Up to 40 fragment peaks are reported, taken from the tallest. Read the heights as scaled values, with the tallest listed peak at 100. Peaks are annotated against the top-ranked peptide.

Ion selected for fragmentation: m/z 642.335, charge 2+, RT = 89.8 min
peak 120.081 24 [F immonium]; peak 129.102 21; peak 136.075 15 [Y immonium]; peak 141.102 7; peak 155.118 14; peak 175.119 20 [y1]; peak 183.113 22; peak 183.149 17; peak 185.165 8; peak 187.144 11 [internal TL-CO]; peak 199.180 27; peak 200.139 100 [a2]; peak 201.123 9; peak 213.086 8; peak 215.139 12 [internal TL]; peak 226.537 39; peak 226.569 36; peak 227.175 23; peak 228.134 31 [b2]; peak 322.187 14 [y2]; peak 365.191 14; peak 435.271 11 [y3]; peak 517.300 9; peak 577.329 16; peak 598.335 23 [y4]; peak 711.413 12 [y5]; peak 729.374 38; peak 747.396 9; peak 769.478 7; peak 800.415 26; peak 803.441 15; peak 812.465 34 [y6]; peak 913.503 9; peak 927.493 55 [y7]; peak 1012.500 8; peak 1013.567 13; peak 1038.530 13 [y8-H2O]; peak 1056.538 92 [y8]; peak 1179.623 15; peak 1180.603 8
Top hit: NLEDTLYIFR, probability 99%
Explained intensity: 53%
Cleavage: one end was not made by the enzyme
Order not shown by the fragments: N1-L2

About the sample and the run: Species of origin: Fervidobacterium pennivorans DSM 9078. Sample details: strain: DSM 9078; genome: CP003260. Proteolytic enzyme: trypsin. Run on Orbitrap Exploris 480.